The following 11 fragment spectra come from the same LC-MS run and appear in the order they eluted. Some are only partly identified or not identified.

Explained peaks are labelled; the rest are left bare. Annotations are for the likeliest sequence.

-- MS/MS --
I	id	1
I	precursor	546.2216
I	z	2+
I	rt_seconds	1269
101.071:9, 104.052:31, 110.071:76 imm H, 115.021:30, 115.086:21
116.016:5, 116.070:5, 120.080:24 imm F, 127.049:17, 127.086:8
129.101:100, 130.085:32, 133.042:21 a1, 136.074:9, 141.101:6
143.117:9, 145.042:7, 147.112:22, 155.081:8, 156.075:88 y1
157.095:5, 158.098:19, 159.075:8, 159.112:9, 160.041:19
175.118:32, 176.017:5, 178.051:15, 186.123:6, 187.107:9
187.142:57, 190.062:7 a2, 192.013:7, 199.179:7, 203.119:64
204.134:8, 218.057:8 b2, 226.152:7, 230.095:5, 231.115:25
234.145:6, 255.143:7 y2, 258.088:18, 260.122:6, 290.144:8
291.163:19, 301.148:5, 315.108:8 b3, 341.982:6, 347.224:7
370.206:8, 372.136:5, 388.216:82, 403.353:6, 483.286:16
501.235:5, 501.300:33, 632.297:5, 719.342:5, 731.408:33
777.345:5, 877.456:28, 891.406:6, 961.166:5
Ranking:
* C[Carbamidomethyl]GPC[Carbamidomethyl]NTFVH: 35%
Precursor neutral mass: 1090.429 Da

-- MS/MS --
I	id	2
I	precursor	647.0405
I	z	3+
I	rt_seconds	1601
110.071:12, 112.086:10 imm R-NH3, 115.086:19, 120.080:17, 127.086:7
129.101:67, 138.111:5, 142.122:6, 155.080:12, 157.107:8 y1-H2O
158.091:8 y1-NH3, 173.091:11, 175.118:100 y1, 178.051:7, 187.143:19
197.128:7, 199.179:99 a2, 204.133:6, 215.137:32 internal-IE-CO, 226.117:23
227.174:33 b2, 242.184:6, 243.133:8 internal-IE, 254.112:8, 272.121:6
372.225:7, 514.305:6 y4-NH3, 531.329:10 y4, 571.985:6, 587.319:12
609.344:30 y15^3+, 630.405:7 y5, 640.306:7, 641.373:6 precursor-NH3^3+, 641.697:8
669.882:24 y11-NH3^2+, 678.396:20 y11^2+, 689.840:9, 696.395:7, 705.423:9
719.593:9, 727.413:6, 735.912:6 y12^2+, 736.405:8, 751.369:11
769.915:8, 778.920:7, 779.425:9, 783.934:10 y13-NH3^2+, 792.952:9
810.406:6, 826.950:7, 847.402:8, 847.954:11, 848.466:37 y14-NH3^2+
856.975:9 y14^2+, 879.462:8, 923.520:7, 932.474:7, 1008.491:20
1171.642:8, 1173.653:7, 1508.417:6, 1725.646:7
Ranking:
* IIELDKNRNNVVLSRR: 90%
Modified residues: none; Elemental formula: C82H147N29O25; Calculated mass: 1938.1123 Da; Intensity explained: 49%; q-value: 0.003; Organism: Streptomyces coelicolor; Precursor neutral mass: 1938.100 Da

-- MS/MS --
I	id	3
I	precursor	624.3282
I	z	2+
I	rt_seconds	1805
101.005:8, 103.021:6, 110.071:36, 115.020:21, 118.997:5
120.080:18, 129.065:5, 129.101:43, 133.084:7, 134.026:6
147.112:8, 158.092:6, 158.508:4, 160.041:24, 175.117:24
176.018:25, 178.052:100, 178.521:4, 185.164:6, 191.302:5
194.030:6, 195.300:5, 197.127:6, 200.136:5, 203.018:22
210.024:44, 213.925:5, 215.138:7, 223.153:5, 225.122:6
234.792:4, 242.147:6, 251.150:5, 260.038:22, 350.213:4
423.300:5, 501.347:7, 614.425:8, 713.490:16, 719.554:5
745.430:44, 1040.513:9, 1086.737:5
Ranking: no reliable match
Precursor neutral mass: 1246.642 Da

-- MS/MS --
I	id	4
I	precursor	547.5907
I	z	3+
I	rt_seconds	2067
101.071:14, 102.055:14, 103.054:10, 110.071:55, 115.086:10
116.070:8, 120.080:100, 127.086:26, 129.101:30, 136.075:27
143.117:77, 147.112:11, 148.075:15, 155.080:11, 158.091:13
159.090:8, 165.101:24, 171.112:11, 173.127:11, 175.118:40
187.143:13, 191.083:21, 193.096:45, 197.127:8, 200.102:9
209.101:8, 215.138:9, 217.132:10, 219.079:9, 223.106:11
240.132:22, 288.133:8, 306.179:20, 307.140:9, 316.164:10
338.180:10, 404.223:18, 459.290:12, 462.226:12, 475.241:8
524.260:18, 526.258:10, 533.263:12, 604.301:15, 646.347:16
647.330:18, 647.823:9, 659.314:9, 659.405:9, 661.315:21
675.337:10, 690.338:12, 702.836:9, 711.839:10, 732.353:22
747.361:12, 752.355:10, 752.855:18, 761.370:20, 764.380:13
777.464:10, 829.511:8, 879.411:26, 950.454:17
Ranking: unidentified
Precursor neutral mass: 1639.750 Da

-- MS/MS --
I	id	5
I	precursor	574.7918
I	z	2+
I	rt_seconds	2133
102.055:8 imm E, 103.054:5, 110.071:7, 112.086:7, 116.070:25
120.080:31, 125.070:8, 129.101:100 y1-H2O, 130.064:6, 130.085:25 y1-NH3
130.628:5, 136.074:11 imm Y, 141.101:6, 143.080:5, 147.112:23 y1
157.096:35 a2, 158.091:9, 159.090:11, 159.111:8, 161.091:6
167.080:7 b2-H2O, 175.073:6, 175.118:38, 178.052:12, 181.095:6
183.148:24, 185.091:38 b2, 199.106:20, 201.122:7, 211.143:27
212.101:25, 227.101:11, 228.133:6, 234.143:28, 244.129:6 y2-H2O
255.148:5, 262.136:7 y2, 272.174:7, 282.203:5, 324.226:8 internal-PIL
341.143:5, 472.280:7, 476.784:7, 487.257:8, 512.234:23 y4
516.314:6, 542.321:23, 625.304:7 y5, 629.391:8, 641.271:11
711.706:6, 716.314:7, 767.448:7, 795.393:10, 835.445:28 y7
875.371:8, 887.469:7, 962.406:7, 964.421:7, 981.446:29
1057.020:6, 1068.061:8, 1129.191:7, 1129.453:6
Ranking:
* SPEPILSYDK: 85%
Modified residues: none; Elemental formula: C52H81N11O18; Calculated mass: 1147.5761 Da; Intensity explained: 37%; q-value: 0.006; Organism: Streptomyces coelicolor; Precursor neutral mass: 1147.569 Da

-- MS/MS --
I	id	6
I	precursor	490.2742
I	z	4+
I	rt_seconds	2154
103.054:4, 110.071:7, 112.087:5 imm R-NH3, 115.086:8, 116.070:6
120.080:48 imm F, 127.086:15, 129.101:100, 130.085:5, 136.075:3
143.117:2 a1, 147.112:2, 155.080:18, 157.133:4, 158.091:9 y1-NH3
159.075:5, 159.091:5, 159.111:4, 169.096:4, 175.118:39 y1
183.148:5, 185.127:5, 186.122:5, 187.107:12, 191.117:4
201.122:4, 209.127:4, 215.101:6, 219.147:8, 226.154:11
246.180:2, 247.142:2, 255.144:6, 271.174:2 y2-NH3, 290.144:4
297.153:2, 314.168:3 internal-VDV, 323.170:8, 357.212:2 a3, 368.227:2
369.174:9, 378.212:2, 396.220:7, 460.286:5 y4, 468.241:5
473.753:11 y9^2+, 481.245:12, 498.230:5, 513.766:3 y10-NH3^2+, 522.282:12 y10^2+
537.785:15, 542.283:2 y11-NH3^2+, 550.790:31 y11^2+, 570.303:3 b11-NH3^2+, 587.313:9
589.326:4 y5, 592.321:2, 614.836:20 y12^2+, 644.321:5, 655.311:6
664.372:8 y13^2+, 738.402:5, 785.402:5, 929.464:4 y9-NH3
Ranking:
* K[Acetyl]VDVFVKGPGSGRETAIR: 80%
* [Acetyl]-KVDVFVKGPGSGRETAIR: 15%
Organism: Streptomyces coelicolor; Precursor neutral mass: 1957.068 Da

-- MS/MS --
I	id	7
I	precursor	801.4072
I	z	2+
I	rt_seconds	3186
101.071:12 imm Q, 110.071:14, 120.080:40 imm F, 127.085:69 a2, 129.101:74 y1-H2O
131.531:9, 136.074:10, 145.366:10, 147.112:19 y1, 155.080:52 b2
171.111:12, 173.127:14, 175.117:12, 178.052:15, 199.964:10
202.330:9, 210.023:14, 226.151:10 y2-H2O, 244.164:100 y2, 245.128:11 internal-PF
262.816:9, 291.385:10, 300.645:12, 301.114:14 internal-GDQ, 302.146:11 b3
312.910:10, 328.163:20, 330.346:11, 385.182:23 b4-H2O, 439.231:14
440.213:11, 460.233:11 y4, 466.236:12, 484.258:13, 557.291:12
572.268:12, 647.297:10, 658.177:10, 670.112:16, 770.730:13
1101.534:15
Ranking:
* GPFTVGDQVQLTDPK: 75%
Precursor neutral mass: 1600.800 Da

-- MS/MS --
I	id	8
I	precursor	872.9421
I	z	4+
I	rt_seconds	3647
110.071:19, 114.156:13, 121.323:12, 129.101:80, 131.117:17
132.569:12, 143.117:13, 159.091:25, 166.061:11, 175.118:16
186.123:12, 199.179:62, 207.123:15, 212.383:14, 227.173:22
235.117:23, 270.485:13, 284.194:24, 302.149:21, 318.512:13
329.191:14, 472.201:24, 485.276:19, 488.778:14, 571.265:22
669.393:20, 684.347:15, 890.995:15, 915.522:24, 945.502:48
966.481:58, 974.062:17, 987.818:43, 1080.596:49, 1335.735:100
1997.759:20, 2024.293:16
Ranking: unidentified
Precursor neutral mass: 3487.739 Da

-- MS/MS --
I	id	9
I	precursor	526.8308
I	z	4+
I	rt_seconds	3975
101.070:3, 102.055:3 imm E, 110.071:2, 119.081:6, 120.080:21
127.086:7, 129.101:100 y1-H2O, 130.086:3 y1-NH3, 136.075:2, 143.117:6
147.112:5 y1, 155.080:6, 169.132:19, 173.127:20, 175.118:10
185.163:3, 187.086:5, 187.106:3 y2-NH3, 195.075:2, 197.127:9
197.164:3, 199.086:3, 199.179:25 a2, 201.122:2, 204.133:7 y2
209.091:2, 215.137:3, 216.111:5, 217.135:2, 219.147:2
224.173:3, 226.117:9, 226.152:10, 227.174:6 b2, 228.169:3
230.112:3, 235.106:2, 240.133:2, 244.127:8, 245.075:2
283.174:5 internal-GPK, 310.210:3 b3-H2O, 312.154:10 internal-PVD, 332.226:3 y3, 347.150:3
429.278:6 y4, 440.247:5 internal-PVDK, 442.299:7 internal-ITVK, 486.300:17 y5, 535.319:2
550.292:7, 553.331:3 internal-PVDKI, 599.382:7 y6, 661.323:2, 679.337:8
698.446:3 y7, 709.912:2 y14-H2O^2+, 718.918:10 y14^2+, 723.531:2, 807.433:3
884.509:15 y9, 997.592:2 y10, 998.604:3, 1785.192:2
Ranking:
* IITVKIPVDKIGEVIGPKGK: 99%
Modified residues: none; Elemental formula: C98H174N24O26; Calculated mass: 2103.3031 Da; Intensity explained: 53%; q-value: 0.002; Organism: Streptomyces coelicolor; Precursor neutral mass: 2103.294 Da

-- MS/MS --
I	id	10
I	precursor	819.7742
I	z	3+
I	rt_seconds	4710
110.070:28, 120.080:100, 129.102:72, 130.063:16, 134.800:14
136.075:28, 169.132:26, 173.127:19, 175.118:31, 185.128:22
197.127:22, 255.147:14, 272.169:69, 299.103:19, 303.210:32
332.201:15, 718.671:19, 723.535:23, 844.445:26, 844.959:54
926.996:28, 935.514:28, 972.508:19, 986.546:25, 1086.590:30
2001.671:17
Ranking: none found
Precursor neutral mass: 2456.301 Da

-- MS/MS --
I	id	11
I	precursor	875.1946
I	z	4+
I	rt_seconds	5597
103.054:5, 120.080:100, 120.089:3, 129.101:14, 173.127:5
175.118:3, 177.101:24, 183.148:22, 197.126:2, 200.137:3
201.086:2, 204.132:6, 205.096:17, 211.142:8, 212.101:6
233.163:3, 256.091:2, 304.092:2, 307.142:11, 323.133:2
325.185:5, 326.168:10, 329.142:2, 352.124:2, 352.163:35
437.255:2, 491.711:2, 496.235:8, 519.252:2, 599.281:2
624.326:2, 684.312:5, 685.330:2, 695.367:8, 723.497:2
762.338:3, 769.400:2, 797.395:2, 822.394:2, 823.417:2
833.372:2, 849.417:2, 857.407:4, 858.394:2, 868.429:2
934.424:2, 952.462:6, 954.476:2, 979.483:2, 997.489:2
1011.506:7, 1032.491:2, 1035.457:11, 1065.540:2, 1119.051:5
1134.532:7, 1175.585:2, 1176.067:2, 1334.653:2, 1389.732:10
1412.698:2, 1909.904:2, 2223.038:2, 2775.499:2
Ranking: unidentified
Precursor neutral mass: 3496.749 Da

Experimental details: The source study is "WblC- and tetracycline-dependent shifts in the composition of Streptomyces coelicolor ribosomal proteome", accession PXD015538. Species sampled: Streptomyces coelicolor A3(2). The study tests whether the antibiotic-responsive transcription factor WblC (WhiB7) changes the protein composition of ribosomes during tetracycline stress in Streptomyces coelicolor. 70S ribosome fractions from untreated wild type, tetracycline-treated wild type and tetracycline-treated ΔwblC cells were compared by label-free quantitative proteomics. Conditions of this sample: strain: A3(2); material: 70S ribosome fraction; genotype: wild type; treatment: untreated. Enzyme used for proteolysis: trypsin. Precursors were fragmented using HCD; instrument: Q Exactive.